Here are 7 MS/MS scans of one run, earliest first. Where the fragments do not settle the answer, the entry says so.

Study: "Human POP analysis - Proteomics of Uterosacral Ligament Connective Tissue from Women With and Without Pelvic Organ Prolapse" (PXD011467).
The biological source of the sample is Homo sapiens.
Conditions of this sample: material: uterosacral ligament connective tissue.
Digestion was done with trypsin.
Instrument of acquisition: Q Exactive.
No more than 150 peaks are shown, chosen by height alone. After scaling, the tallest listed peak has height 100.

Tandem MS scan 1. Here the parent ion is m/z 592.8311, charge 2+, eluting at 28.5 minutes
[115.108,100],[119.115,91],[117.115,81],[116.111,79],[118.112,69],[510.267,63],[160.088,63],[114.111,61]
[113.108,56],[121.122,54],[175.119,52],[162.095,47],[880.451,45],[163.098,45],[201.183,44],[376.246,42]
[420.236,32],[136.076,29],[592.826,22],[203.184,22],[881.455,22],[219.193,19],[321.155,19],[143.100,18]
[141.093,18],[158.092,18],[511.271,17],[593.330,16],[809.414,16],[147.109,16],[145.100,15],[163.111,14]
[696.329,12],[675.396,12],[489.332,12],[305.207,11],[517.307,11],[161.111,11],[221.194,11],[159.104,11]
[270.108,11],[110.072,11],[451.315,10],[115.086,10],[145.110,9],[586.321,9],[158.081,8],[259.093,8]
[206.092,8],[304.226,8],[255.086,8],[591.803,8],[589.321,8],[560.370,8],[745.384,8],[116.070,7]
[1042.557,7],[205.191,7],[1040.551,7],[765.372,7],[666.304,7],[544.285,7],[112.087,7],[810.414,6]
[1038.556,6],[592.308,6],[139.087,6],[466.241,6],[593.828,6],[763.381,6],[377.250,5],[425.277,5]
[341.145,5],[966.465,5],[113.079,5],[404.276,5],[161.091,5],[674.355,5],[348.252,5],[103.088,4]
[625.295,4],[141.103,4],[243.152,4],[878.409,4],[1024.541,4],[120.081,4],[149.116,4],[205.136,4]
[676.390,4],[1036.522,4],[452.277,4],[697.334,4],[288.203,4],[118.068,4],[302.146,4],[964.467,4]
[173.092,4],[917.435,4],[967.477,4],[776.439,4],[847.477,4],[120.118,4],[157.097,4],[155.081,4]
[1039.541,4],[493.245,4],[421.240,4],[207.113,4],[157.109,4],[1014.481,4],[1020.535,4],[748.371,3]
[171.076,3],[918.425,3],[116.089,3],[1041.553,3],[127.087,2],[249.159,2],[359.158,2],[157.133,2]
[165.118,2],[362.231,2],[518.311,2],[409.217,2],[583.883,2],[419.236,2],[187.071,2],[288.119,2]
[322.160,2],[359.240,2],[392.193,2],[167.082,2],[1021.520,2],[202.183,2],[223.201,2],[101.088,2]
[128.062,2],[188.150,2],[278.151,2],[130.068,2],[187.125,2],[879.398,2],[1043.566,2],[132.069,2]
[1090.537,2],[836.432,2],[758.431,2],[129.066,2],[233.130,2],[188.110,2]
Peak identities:
175.119,y1 +R
409.217,y3 +AY
510.267,y4 +T
625.295,y5 +D
696.329,y6 +A
809.414,y7 +I
376.246,b1 +(itraq8)-A
489.332,b2 +I
560.370,b3 +A
675.396,b4 +D
776.439,b5 +T
847.477,b6 +A
157.109,y1-H2O
158.092,y1-NH3
321.155,y2-NH3
392.193,y3-NH3
493.245,y4-NH3
758.431,b5-H2O
348.252,a1
592.826,prec++
270.108,internal ADT-H2O
288.119,internal ADT
359.158,internal ADTA
112.087,imm R-NH3
136.076,imm Y
113.108,tag reporter
114.111,tag reporter
115.108,tag reporter
116.111,tag reporter
117.115,tag reporter
118.112,tag reporter
119.115,tag reporter
120.118,tag reporter
121.122,tag reporter
322.160,y2-NH3 isotope
377.250,b1 isotope
511.271,y4 isotope
593.330,prec++ isotope
593.828,prec++ 2nd isotope
697.334,y6 isotope
810.414,y7 isotope
Peptide candidates:
  (itraq8)-AIADTAYR: 0.99

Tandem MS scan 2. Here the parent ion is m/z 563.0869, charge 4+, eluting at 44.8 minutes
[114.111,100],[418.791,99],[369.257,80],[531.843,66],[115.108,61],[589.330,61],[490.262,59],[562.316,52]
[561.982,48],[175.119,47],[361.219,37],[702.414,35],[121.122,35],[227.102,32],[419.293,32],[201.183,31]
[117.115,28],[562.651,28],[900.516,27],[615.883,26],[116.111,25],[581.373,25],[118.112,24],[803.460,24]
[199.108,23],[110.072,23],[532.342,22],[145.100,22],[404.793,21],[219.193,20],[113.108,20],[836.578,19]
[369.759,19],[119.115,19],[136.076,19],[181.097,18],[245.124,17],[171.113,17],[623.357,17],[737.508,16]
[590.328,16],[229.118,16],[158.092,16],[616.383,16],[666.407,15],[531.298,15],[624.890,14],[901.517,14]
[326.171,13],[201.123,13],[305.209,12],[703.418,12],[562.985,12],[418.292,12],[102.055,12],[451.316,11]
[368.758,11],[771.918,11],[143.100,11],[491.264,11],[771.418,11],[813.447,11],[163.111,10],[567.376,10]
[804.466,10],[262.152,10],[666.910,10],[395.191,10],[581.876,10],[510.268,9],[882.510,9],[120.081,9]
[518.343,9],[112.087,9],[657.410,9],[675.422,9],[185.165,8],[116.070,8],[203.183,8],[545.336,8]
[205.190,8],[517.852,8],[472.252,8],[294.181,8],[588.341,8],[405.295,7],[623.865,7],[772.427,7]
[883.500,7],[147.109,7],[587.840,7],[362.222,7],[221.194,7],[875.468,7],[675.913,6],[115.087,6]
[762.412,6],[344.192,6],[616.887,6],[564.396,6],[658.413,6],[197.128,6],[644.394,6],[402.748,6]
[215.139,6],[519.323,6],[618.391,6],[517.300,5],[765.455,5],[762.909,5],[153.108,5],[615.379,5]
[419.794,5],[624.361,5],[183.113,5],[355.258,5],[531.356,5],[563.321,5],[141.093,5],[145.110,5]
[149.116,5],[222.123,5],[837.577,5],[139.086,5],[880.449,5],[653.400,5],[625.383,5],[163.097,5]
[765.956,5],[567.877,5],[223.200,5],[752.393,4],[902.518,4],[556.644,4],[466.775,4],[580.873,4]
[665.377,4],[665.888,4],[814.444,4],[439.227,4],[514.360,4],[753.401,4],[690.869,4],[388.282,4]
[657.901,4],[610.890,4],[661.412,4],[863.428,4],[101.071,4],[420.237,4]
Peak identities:
175.119,y1 +R
262.152,y2 +S
361.219,y3 +V
490.262,y4 +E
589.330,y5 +V
702.414,y6 +L
803.460,y7 +T
900.516,y8 +P
737.508,b1 +(itraq8)-K(itraq8)
369.257,b1++
836.578,b2 +V
418.791,b2++
531.843,b4++ +PQ(deam)
581.373,b5++ +V
624.890,b6++ +S
675.422,b7++ +T
158.092,y1-NH3
245.124,y2-NH3
344.192,y3-NH3
472.252,y4-H2O
882.510,y8-H2O
883.500,y8-NH3
615.883,b6-H2O++
666.407,b7-H2O++
765.455,b9-H2O++
171.113,internal TP-CO
181.097,internal TP-H2O
197.128,internal VP
199.108,internal TP
201.123,internal Q(deam)V-CO
215.139,internal TL
227.102,internal PQ(deam)
229.118,internal Q(deam)V
326.171,internal VPQ(deam)
102.055,imm E
112.087,imm R-NH3
113.108,tag reporter
114.111,tag reporter
115.108,tag reporter
116.111,tag reporter
117.115,tag reporter
118.112,tag reporter
119.115,tag reporter
121.122,tag reporter
362.222,y3 isotope
369.759,b1++ isotope
419.293,b2++ isotope
419.794,b2++ 2nd isotope
491.264,y4 isotope
532.342,b4++ isotope
581.876,b5++ isotope
590.328,y5 isotope
616.383,b6-H2O++ isotope
616.887,b6-H2O++ 2nd isotope
666.910,b7-H2O++ isotope
703.418,y6 isotope
765.956,b9-H2O++ isotope
804.466,y7 isotope
837.577,b2 isotope
901.517,y8 isotope
902.518,y8 2nd isotope
Peptide candidates:
  (itraq8)-K(itraq8)VPQ(deam)VSTPTLVEVSR: 0.95

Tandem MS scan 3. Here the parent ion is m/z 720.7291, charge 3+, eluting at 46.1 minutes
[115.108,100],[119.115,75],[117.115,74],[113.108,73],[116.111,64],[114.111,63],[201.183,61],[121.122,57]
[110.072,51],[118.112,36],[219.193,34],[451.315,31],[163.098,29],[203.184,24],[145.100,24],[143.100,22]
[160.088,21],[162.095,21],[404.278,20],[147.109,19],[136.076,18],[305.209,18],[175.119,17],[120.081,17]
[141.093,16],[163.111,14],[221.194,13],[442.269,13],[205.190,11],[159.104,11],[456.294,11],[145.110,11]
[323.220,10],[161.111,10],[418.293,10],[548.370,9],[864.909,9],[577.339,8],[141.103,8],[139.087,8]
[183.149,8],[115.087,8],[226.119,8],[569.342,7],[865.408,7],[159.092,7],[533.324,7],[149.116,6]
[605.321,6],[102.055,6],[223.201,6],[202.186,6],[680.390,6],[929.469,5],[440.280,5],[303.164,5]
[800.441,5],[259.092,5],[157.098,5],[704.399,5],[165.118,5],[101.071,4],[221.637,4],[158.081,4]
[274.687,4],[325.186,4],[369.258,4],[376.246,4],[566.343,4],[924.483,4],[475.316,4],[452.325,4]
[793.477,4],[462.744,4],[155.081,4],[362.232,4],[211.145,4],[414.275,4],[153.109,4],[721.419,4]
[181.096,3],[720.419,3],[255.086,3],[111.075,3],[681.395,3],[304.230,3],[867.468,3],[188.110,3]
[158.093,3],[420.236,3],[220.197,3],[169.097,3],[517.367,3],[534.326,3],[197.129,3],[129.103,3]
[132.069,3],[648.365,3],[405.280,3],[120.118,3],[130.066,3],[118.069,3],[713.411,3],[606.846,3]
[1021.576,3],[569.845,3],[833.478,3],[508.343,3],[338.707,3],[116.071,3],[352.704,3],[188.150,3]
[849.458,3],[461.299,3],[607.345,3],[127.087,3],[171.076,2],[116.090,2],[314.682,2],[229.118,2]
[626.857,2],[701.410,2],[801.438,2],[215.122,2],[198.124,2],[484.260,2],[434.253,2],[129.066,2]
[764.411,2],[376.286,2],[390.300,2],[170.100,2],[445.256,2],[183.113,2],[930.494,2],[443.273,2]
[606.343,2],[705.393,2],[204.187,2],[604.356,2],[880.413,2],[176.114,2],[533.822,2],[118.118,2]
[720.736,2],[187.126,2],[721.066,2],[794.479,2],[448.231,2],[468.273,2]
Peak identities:
451.315,y1 +K(itraq8)
566.343,y2 +D
713.411,y3 +F
800.441,y4 +S
442.269,b1 +(itraq8)-H
221.637,b1++
704.399,b3 +YV
352.704,b3++
867.468,b4 +Y
924.483,b5 +G
462.744,b5++
849.458,b4-H2O
414.275,a1
577.339,a2
101.071,imm Q
110.072,imm H
136.076,imm Y
305.209,tag ion
113.108,tag reporter
114.111,tag reporter
115.108,tag reporter
116.111,tag reporter
117.115,tag reporter
118.112,tag reporter
118.118,tag reporter
119.115,tag reporter
120.118,tag reporter
121.122,tag reporter
111.075,imm H isotope
443.273,b1 isotope
801.438,y4 isotope
Peptide candidates:
  (itraq8)-HYVYGPLPQSFDK(itraq8) via the M+1 peak: 0.80
  something unlisted: 0.20

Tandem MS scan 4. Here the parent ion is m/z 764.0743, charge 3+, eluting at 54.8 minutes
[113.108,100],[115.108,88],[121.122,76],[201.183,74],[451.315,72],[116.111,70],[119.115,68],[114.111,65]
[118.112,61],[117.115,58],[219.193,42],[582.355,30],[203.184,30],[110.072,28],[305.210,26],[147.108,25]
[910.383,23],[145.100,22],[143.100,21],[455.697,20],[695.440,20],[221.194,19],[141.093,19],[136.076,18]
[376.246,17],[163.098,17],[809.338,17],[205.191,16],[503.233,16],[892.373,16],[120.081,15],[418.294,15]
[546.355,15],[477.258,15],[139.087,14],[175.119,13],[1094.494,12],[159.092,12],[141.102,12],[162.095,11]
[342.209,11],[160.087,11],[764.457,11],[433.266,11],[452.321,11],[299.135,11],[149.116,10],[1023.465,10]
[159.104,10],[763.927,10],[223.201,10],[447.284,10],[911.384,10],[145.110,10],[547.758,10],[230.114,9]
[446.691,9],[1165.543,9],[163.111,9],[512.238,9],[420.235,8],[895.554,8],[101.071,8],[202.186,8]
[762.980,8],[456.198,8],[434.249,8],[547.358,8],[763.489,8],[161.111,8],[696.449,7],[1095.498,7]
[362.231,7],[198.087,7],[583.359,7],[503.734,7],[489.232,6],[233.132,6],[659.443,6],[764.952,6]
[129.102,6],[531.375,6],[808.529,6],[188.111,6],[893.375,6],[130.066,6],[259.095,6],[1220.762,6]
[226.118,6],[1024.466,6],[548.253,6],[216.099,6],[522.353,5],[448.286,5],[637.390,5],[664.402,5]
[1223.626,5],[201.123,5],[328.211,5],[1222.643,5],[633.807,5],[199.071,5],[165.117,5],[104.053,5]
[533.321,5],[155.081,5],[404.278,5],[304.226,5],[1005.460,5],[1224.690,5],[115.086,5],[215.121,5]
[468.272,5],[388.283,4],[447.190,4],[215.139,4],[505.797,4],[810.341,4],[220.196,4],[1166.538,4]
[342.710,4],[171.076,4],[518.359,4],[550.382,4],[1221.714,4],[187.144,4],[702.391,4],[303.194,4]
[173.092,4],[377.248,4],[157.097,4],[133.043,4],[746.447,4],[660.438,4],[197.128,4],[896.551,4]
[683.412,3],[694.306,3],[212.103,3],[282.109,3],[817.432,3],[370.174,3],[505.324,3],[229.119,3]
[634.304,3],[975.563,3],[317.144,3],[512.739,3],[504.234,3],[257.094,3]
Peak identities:
451.315,y1 +K(itraq8)
582.355,y2 +M
695.440,y3 +L
808.529,y4 +L
895.554,y5 +S
362.231,b1 +(itraq8)-G
477.258,b2 +D
694.306,b4 +C(cam)G
809.338,b5 +D
910.383,b6 +T
1023.465,b7 +L
1094.494,b8 +A
1165.543,b9 +A
892.373,b6-H2O
1005.460,b7-H2O
299.135,internal TQS-H2O
317.144,internal TQS
101.071,imm Q
104.053,imm M
133.043,imm C(cam)
305.210,tag ion
113.108,tag reporter
114.111,tag reporter
115.108,tag reporter
116.111,tag reporter
117.115,tag reporter
118.112,tag reporter
119.115,tag reporter
121.122,tag reporter
452.321,y1 isotope
583.359,y2 isotope
696.449,y3 isotope
810.341,b5 isotope
893.375,b6-H2O isotope
896.551,y5 isotope
911.384,b6 isotope
1024.466,b7 isotope
1095.498,b8 isotope
1166.538,b9 isotope
Peptide candidates:
  (itraq8)-GDC(cam)GDTLAATQSLLMK(itraq8) via the M+1 peak: 0.99

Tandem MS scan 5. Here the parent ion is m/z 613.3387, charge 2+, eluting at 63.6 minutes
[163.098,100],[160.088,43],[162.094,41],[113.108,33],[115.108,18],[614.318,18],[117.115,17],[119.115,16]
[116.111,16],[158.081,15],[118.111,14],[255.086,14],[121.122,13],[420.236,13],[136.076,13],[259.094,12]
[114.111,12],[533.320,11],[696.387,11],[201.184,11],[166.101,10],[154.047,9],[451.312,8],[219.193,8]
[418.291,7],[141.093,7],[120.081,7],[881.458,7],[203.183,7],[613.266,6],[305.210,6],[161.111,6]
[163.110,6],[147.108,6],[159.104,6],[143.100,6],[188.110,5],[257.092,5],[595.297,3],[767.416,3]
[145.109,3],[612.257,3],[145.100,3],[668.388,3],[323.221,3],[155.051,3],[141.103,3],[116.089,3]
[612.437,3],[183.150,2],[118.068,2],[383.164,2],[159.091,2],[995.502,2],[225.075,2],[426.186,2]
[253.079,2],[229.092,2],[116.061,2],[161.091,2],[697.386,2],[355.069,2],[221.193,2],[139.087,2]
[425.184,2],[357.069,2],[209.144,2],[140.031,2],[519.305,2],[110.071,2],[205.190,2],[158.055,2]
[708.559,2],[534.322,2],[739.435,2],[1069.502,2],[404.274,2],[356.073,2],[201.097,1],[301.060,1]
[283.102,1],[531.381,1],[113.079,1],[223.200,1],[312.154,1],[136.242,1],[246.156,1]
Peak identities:
420.236,b1 +(itraq8)-D
533.320,b2 +L
696.387,b3 +Y
767.416,b4 +A
881.458,b5 +N
995.502,b6 +N
668.388,a3
136.076,imm Y
305.210,tag ion
113.108,tag reporter
114.111,tag reporter
115.108,tag reporter
116.111,tag reporter
117.115,tag reporter
118.111,tag reporter
119.115,tag reporter
121.122,tag reporter
534.322,b2 isotope
697.386,b3 isotope
Peptide candidates:
  (itraq8)-DLYANNVL: 0.55
  something unlisted: 0.45

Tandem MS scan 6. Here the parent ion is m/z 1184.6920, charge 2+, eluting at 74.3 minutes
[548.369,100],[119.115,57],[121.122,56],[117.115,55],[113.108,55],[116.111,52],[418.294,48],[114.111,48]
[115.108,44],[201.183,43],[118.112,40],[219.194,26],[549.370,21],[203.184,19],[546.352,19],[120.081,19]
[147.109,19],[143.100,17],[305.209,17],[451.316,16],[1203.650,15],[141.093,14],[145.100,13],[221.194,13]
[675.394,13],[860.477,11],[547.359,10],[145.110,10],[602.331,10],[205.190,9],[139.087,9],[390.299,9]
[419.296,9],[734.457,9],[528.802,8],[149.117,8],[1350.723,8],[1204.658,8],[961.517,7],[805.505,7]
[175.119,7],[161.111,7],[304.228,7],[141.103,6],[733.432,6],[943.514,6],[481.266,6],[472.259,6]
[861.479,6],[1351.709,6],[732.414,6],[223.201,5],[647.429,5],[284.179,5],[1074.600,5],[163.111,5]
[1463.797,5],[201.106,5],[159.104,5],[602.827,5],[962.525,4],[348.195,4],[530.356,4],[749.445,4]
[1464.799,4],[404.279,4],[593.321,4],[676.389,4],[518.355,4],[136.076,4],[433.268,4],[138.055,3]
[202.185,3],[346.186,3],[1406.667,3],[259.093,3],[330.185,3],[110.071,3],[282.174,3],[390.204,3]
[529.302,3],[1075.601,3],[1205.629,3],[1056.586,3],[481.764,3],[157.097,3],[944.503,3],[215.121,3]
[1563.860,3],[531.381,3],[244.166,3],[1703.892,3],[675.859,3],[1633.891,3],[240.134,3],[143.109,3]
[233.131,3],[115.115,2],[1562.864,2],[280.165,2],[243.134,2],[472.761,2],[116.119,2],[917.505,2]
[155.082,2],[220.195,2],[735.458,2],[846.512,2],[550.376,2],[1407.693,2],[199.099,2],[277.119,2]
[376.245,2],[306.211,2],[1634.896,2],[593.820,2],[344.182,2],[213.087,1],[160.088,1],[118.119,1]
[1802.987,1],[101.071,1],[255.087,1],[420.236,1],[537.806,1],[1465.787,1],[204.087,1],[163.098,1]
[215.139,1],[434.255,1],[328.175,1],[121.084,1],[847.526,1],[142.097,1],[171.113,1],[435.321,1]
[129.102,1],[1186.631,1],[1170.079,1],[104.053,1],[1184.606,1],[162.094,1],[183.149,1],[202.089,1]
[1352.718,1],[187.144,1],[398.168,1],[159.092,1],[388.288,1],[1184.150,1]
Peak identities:
451.316,y1 +K(itraq8)
548.369,y2 +P
647.429,y3 +V
805.505,y5 +AS
418.294,b1 +(itraq8)-L
546.352,b2 +Q
675.394,b3 +E
732.414,b4 +G
860.477,b5 +Q
961.517,b6 +T
1074.600,b7 +L
1203.650,b8 +E
1350.723,b9 +F
1463.797,b10 +L
1562.864,b11 +V
1633.891,b12 +A
530.356,y2-H2O
943.514,b6-H2O
944.503,b6-NH3
1056.586,b7-H2O
1186.631,b8-NH3
1703.892,b13-NH3
1802.987,b14-NH3
390.299,a1
518.355,a2
171.113,internal VA
187.144,internal TL-CO
215.139,internal TL
243.134,internal LE
277.119,internal EF
344.182,internal TLE
101.071,imm Q
305.209,tag ion
113.108,tag reporter
114.111,tag reporter
115.108,tag reporter
115.115,tag reporter
116.111,tag reporter
116.119,tag reporter
117.115,tag reporter
118.112,tag reporter
118.119,tag reporter
119.115,tag reporter
121.122,tag reporter
306.211,tag ion isotope
419.296,b1 isotope
547.359,b2 isotope
549.370,y2 isotope
550.376,y2 2nd isotope
861.479,b5 isotope
962.525,b6 isotope
1075.601,b7 isotope
1204.658,b8 isotope
1464.799,b10 isotope
1563.860,b11 isotope
1634.896,b12 isotope
Peptide candidates:
  (itraq8)-LQEGQTLEFLVASVPK(itraq8) via the M+1 peak: 0.99

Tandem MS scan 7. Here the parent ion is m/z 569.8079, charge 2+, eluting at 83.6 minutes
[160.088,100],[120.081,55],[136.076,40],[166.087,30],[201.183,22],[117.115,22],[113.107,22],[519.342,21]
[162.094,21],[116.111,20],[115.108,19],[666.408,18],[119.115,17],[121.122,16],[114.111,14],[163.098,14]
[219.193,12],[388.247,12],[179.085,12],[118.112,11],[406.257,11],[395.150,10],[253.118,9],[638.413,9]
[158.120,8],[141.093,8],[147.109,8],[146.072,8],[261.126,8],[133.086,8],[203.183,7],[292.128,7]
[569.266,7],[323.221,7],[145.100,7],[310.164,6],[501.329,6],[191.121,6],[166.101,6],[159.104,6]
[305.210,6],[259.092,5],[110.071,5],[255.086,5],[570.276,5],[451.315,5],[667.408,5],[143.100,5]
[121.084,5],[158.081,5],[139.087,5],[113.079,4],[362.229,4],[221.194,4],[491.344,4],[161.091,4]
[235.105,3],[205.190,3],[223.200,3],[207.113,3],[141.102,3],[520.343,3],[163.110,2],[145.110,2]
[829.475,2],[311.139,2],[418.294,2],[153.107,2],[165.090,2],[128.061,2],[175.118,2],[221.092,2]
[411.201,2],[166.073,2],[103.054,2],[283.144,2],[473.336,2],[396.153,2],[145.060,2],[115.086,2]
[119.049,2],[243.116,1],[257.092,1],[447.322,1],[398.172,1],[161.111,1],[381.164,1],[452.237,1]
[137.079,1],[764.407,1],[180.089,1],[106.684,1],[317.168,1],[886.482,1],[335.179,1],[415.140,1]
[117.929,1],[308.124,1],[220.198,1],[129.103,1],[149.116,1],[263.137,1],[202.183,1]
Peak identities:
166.087,y1 +F
253.118,y2 +S
406.257,b1 +(itraq8)-T
519.342,b2 +L
666.408,b3 +F
829.475,b4 +Y
886.482,b5 +G
235.105,y2-H2O
292.128,y3-H2O
501.329,b2-H2O
491.344,a2
638.413,a3
308.124,internal YGS
136.076,imm Y
305.210,tag ion
113.107,tag reporter
114.111,tag reporter
115.108,tag reporter
116.111,tag reporter
117.115,tag reporter
118.112,tag reporter
119.115,tag reporter
121.122,tag reporter
137.079,imm Y isotope
520.343,b2 isotope
667.408,b3 isotope
Peptide candidates:
  (itraq8)-TLFYGSF: 0.98